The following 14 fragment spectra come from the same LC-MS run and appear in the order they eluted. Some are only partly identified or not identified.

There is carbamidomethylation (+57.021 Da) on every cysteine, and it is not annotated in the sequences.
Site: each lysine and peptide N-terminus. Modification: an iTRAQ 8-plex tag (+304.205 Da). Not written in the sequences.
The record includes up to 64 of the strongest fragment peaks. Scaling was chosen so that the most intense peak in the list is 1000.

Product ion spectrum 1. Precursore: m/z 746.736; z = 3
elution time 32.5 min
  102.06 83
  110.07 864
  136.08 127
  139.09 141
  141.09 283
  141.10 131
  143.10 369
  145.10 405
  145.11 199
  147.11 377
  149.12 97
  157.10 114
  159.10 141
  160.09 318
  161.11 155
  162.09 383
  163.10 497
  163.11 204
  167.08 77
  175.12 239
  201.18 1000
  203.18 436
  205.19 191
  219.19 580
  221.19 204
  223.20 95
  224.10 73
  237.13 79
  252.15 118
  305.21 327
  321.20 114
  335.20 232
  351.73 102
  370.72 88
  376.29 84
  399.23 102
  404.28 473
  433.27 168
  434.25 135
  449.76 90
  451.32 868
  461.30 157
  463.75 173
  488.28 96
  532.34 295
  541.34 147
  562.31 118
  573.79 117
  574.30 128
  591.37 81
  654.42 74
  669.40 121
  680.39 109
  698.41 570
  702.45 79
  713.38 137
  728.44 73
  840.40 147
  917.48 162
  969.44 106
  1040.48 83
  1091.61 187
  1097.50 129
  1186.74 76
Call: QEYDEAGPSIVHRK via the M+1 peak [65%]
Fragment assignments:
451.32  y1
110.07  imm. H
305.21  whole tag
433.27  b1
840.40  b4
1097.50  b7
136.08  imm. Y
562.31  b2
969.44  b5
1040.48  b6
102.06  imm. E

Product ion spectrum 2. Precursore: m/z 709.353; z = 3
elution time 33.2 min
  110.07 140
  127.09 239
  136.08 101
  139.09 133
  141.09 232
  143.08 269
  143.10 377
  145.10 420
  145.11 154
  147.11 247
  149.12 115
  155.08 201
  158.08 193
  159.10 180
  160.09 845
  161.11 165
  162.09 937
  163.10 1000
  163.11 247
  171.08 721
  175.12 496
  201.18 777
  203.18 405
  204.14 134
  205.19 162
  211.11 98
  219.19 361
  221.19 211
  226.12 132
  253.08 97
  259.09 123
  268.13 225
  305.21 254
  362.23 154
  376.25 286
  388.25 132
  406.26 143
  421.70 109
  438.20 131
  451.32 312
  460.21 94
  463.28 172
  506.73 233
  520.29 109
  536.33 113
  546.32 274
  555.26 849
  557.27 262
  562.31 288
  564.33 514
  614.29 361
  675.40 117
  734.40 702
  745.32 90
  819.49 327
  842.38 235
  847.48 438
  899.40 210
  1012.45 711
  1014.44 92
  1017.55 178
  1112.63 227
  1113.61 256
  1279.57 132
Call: TGTP[+15.9949]GLP[+15.9949]GPP[+15.9949]GPMGPP[+15.9949]GDR [70%]
Fragment assignments:
555.26  y11++
1012.45  y10
734.40  b5
564.33  b3
175.12  y1
847.48  b6
614.29  y6
819.49  a6
546.32  b3-H2O
557.27  y5
305.21  whole tag
842.38  y8
506.73  y10++
268.13  int P[+15.9949]GP
899.40  y9
1017.55  b8
463.28  b2
406.26  b1
1279.57  y13
438.20  int P[+15.9949]GPP[+15.9949]G
536.33  a3
421.70  y8++
460.21  y4
745.32  y7

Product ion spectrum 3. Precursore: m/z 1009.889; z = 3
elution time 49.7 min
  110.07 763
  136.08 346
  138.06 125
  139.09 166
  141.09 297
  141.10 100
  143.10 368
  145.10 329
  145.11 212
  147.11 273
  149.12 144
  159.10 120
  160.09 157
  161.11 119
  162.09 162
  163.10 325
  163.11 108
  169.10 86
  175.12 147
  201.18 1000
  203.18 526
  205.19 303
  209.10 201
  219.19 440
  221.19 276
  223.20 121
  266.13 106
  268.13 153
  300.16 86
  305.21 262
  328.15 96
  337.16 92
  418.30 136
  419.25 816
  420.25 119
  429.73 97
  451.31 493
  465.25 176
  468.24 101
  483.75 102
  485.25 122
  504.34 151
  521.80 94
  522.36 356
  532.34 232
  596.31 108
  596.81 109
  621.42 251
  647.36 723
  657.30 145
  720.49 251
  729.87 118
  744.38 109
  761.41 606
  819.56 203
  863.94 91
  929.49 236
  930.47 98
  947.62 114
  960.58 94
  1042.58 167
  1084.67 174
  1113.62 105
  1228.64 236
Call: NIDNPALADIYTEHAHQVVVAK via the M+1 peak [99%]
Modified residues: only the fixed ones
Order not shown by the fragments: P5-A6, I10-A15
Fragment assignments:
419.25  b1
110.07  imm. H
647.36  b3
761.41  b4
451.31  y1
522.36  y2
136.08  imm. Y
305.21  whole tag
720.49  y4
621.42  y3
1228.64  b9
929.49  b6
532.34  b2
819.56  y5
209.10  int HA
1084.67  y7
1042.58  b7
504.34  a2
947.62  y6
744.38  b4-NH3
266.13  int HQ
1113.62  b8
468.24  int PALAD
141.10  int PA-CO
337.16  int AHQ
169.10  int PA
300.16  int LAD

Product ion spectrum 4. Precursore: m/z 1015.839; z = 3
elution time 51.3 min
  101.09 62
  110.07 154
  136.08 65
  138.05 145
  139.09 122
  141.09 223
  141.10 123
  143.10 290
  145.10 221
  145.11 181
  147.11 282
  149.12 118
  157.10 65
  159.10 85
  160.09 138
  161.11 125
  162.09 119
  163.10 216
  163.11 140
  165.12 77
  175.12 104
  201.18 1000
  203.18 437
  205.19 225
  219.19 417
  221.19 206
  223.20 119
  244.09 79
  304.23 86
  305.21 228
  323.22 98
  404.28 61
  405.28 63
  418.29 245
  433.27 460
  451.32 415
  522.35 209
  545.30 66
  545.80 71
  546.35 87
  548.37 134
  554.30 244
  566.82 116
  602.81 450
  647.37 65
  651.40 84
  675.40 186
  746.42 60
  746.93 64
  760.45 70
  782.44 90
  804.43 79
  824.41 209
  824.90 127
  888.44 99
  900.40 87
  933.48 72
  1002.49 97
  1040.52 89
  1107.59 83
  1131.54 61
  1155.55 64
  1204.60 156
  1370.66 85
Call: QLEEERN[+0.9840]SLQDQLDEEMEAK via the M+2 peak [90%]
Modified residues: deamidation on N7
Order not shown by the fragments: S8-D11
Fragment assignments:
433.27  b1
602.81  b7++
451.32  y1
305.21  whole tag
522.35  y2
824.41  b11++
675.40  b3
1204.60  b7
888.44  b12++
1002.49  b14++
782.44  y4
1040.52  y6
546.35  b2
651.40  y3
804.43  b4
933.48  b5
545.80  b6++ 13C
545.30  b6++
1155.55  y7
405.28  a1
1131.54  b16++

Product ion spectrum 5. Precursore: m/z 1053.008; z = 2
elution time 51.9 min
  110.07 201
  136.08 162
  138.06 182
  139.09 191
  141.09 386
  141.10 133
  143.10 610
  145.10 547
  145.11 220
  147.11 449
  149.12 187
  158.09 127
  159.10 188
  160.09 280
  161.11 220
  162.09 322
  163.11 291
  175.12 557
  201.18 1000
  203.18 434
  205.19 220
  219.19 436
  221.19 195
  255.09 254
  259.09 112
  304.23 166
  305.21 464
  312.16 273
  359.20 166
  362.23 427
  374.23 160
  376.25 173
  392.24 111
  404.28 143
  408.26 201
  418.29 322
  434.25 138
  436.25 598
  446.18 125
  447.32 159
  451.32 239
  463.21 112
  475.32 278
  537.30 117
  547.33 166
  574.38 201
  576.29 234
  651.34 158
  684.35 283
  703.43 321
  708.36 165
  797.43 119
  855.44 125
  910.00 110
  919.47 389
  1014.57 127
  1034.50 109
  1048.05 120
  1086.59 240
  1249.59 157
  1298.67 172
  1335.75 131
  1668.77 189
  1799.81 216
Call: MTNGFSGADLTEICQR via the M+1 peak [99%]
Modified residues: only the fixed ones
Order not shown by the fragments: S6-A8, L10-E12, C14-Q15
Fragment assignments:
436.25  b1
175.12  y1
919.47  y7
576.29  y4
408.26  a1
1668.77  y15
708.36  b4
651.34  b3
1249.59  y11
158.09  y1-NH3
855.44  b5
446.18  y3-NH3
537.30  b2
463.21  y3
1034.50  y8

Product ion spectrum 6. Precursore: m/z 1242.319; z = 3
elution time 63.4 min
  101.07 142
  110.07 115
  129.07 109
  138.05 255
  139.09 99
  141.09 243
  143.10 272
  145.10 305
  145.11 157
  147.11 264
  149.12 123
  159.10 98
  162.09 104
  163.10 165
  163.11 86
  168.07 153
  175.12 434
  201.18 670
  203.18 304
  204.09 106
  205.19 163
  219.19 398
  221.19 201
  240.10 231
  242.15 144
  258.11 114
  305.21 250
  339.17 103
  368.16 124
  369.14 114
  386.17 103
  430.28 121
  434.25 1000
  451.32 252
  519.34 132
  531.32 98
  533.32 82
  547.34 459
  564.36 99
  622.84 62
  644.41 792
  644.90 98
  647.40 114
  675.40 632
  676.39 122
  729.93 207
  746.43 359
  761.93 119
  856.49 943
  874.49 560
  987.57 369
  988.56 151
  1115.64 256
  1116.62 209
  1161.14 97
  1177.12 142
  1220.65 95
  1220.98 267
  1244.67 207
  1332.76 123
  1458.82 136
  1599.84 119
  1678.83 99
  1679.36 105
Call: ELQAQLQEQQVQVEMDM[+15.9949]SKPDLTAALR via the M+1 peak [85%]; alternatively ELQAQLQEQQVQVEM[+15.9949]DMSKPDLTAALR via the M+1 peak [10%]
These differ only in where the modification sits.
Modified residues: oxidation on M17
Order not shown by the fragments: Q9-V11, Q12-D16, M17-S18, P20-D21, A24-L26
Fragment assignments (best match):
434.25  b1
856.49  y8
644.41  y6
675.40  b3
874.49  b5
547.34  b2
175.12  y1
987.57  b6
746.43  b4
1220.98  prec-CH4SO+++ 13C
1115.64  b7
305.21  whole tag
240.10  int QE-H2O
1244.67  b8
729.93  y11-CH4SO++
242.15  int LQ
101.07  imm. Q
519.34  a2
368.16  int QEQ-H2O
430.28  y4
761.93  y11++
1599.84  b11
647.40  a3
258.11  int QE
386.17  int QEQ
531.32  y5
644.90  y9++
1220.65  prec-CH4SO+++

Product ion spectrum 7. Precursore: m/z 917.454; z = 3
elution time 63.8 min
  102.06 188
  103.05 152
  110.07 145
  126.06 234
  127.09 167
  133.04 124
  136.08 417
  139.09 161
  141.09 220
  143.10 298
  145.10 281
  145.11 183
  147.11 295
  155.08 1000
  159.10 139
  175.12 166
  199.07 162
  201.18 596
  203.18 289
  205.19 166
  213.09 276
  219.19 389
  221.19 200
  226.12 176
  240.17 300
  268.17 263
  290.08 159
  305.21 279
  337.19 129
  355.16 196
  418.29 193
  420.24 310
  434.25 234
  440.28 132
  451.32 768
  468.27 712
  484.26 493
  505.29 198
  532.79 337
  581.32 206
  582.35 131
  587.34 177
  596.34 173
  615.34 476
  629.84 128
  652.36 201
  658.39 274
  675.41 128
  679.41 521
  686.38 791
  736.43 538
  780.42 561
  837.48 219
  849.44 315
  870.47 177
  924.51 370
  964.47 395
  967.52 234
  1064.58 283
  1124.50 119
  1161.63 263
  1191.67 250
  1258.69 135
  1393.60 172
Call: YFAYDCEASFPGISTGPMK via the M+1 peak [99%]
Modified residues: only the fixed ones
Order not shown by the fragments: E7-F10, P11-I13
Fragment assignments:
686.38  b3
451.32  y1
468.27  b1
736.43  y4
679.41  y3
615.34  b2
136.08  imm. Y
964.47  b5
924.51  y6
849.44  b4
305.21  whole tag
658.39  a3
268.17  int PGI
1191.67  y9
837.48  y5
102.06  imm. E
587.34  a2
596.34  y9++
1393.60  b9-H2O
440.28  a1
582.35  y2
133.04  imm. C(cam)
1124.50  b6

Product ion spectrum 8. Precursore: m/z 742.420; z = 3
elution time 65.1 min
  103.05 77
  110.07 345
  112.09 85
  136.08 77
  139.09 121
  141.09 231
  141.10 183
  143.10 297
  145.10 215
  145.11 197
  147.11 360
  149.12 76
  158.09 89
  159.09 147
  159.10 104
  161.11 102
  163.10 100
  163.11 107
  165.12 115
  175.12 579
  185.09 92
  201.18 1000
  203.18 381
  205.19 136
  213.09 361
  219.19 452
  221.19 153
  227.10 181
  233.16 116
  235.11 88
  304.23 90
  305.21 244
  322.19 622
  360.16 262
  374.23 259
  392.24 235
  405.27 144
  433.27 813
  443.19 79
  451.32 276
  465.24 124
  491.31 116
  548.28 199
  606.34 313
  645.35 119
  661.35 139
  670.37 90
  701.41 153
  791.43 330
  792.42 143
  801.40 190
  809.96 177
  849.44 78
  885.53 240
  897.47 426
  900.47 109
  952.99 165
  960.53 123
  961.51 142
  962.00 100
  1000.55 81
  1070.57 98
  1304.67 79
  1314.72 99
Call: SVN[+0.9840]GKEDAIWNLLR via the M+1 peak [90%]
Modified residues: deamidation on N3
Order not shown by the fragments: G4-E6, A8-I9, W10-L13
Fragment assignments:
175.12  y1
606.34  b3
305.21  whole tag
885.53  y7
392.24  b1
809.96  y11++
701.41  y5
159.09  imm. W
661.35  b7-H2O++
960.53  b12-NH3++
645.35  b4-H2O
491.31  b2
670.37  b7++
158.09  y1-NH3
112.09  imm. R-NH3
1000.55  y8

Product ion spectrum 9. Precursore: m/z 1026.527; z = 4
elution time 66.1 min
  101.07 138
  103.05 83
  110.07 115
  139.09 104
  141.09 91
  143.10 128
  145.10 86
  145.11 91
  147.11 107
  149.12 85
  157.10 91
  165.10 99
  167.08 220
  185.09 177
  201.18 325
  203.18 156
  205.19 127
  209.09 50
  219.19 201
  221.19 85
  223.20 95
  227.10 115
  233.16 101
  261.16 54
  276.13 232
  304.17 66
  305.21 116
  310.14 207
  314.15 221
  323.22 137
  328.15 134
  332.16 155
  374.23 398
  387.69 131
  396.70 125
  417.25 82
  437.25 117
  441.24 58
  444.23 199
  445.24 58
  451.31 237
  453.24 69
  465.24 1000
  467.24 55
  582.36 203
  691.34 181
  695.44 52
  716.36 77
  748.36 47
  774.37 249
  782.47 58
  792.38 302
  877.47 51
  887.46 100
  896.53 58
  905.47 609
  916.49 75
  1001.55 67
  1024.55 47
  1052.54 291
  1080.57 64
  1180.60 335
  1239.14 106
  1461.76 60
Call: FRCPETLFQPSFIGMESAGIHETTYNSIMK via the M+3 peak [55%]
Fragment assignments:
451.31  y1
582.36  y2
101.07  imm. Q
110.07  imm. H
782.47  y4
896.53  y5
695.44  y3

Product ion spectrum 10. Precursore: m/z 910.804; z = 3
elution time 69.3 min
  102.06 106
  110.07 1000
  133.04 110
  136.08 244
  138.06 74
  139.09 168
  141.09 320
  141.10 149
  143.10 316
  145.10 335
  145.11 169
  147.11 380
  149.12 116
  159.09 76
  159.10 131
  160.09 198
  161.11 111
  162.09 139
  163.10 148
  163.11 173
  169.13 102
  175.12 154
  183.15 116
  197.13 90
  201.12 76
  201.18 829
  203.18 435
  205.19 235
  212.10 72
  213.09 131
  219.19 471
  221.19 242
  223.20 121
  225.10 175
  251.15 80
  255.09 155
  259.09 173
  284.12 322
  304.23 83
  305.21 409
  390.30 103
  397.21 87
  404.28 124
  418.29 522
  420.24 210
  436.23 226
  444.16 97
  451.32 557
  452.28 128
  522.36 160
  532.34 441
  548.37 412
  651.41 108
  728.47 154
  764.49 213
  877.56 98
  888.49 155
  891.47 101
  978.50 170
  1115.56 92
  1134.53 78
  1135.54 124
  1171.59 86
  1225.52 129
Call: DGM[+15.9949]LDDEEFALASHLIEAK via the M+2 peak [80%]
Fragment assignments:
110.07  imm. H
451.32  y1
764.49  y4
420.24  b1
522.36  y2
1225.52  b8
651.41  y3
102.06  imm. E
877.56  y5

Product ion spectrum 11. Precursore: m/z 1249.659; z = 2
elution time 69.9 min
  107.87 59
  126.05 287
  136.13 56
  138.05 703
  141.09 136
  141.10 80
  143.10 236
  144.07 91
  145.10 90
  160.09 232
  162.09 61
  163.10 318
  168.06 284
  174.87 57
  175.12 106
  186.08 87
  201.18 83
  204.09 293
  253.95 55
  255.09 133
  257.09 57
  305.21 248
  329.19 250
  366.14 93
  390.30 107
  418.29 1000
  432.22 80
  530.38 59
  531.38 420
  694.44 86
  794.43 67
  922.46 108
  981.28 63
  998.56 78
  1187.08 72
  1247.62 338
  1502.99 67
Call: IIYSPTVGDPIDEYTTVPGR via the M+1 peak [90%]
Modified residues: only the fixed ones
Order not shown by the fragments: S4-D9, P10-D12, E13-V17, P18-G19
Fragment assignments:
418.29  b1
531.38  b2
1247.62  y11
329.19  y3
305.21  whole tag
922.46  y8
390.30  a1
175.12  y1
694.44  b3

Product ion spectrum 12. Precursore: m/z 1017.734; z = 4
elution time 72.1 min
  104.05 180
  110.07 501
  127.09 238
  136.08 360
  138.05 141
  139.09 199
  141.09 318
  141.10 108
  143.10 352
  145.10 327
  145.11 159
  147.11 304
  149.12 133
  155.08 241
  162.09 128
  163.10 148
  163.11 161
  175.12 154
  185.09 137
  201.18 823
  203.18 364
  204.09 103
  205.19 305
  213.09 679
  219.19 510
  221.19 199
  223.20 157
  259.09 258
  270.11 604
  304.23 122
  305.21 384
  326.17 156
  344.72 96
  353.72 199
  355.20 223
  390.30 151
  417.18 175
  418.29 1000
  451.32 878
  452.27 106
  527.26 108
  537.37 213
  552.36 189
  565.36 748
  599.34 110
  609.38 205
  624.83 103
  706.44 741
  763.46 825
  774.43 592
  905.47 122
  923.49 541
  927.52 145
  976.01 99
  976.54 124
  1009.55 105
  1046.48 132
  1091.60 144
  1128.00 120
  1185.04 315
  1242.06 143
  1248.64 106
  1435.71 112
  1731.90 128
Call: LFPNSLDQTDMHGDSEYN[+0.9840]IMFGPDICGPGTK via the M+2 peak [50%]; alternatively LFPNSLDQTDMHGDSEYNIMFGPDICGPGTK via the M+3 peak [40%]
The 1 Da shift has two readings: isotope or deamidation.
Fragment assignments (best match):
418.29  b1
451.32  y1
763.46  y5
565.36  b2
706.44  y4
213.09  int PD
270.11  int GPD
923.49  y6
110.07  imm. H
305.21  whole tag
136.08  imm. Y
155.08  int GP
127.09  int GP-CO
537.37  a2
609.38  y3
353.72  y4++
552.36  y2
104.05  imm. M
417.18  int FGPD
326.17  int PDI
390.30  a1
1091.60  b7
1242.06  b19++
185.09  int PD-CO
1046.48  b16++
905.47  y6-H2O
1128.00  b17++
1435.71  b10
1248.64  y9
624.83  y9++
344.72  y4-H2O++

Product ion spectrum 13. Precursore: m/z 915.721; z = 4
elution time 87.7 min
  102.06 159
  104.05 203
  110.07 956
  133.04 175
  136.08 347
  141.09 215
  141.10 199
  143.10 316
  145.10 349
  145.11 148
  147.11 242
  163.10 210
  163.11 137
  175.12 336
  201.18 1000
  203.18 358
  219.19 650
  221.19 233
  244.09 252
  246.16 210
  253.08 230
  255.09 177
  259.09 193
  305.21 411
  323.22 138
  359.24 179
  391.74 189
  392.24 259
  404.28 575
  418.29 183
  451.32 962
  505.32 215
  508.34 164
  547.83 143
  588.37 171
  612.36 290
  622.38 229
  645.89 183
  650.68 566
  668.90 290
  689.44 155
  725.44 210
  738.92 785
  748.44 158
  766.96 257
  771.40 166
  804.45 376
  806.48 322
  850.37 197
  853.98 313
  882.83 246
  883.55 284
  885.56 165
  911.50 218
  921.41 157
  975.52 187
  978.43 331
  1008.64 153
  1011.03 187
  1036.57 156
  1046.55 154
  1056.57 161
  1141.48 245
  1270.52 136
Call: VLGAHILGPGAGEMVNEAALALEYGASCEDIAR via the M+1 peak [99%]
Modified residues: only the fixed ones
Order not shown by the fragments: L2-H5, G8-A11, G12-E13, N16-E17, L20-L22, S27-D30
Fragment assignments:
110.07  imm. H
738.92  b13++
404.28  b1
305.21  whole tag
804.45  b14++
136.08  imm. Y
175.12  y1
978.43  y9
853.98  b15++
1141.48  y10
246.16  y2
104.05  imm. M
850.37  y7
391.74  b5++
975.52  b17++
1011.03  b18++
645.89  b11++
359.24  y3
133.04  imm. C(cam)
102.06  imm. E
921.41  y8
1046.55  b19++
1008.64  b7
1270.52  y11

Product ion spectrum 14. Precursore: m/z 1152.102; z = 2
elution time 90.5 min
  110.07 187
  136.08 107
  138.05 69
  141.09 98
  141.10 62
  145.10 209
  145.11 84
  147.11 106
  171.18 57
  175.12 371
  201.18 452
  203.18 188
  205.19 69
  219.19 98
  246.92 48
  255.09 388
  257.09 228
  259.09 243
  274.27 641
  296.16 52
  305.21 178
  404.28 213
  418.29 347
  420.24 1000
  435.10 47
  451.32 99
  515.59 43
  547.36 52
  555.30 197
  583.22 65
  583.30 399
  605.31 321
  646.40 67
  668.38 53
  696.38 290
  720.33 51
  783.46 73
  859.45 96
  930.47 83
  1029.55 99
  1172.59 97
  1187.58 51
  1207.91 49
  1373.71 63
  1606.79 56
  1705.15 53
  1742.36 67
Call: DYIYAVTPLLEDALMDR via the M+1 peak [99%]
Modified residues: only the fixed ones
Order not shown by the fragments: P8-E11, A13-D16
Fragment assignments:
420.24  b1
583.30  b2
175.12  y1
605.31  y5
696.38  b3
555.30  a2
305.21  whole tag
136.08  imm. Y
1029.55  b6
1172.59  y10
859.45  b4
930.47  b5
1606.79  y14
668.38  a3
720.33  y6

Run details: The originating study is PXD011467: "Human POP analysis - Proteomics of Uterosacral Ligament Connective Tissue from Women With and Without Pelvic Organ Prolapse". The sample comes from Homo sapiens. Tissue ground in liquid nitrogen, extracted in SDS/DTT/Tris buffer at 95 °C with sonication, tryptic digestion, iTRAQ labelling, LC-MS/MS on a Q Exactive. Sample conditions: material: uterosacral ligament connective tissue. Peptides were produced with trypsin as the protease. Spectra from Q Exactive.